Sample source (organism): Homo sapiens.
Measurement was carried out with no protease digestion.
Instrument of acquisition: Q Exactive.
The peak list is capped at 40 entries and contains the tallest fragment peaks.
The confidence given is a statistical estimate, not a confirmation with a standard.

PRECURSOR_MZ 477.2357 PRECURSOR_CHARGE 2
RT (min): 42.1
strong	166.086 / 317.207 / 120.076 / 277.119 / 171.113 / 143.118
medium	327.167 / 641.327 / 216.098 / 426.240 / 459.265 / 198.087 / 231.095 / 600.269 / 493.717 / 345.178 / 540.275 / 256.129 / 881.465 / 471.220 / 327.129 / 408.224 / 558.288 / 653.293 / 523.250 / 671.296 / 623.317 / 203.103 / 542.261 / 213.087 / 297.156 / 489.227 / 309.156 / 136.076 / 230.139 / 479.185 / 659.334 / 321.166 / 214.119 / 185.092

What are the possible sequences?
VASSVNTEF
How sure: very strong, 99%
Competing matches: -

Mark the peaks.
m/z 143.118: a2
m/z 166.086: y1
m/z 171.113: b2
m/z 198.087: int NT-H2O
m/z 214.119: int VN
m/z 216.098: int NT
m/z 277.119: y2-H2O
m/z 327.167: b4-H2O
m/z 345.178: b4
m/z 426.240: b5-H2O
m/z 540.275: b6-H2O
m/z 558.288: b6
m/z 641.327: b7-H2O
m/z 659.334: b7

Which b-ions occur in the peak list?
b2, b4, b6 and b7.